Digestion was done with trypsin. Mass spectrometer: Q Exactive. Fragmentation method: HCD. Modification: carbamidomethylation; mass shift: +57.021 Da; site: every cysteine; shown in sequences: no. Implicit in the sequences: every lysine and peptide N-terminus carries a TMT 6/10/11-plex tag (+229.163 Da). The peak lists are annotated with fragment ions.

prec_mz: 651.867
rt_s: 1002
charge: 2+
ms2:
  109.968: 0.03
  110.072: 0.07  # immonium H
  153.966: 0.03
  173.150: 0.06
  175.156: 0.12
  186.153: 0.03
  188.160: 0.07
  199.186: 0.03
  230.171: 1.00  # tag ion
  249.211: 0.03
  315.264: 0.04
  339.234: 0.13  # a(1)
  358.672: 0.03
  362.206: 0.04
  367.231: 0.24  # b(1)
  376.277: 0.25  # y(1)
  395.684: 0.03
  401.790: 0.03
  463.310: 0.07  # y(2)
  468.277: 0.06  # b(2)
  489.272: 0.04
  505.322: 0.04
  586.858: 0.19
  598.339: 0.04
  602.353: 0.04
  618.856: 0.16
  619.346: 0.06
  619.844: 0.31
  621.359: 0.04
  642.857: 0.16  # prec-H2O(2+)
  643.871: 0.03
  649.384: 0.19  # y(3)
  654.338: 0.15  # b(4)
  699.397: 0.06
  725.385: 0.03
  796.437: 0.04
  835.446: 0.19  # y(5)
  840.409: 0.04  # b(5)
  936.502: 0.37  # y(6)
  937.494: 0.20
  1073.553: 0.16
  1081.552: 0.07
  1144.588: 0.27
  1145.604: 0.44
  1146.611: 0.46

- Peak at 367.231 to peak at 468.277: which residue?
  The distance between the peaks is 101.046, which fits the residue mass of threonine (T), 101.048.

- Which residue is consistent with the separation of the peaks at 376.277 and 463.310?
  Observed difference: 87.033. Matching residue: serine (S). Residue mass: 87.032.

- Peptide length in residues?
  The peptide is 7 residues long.

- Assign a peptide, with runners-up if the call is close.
  #1 HTGEWSK [0.99]

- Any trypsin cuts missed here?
  Missed sites: 0.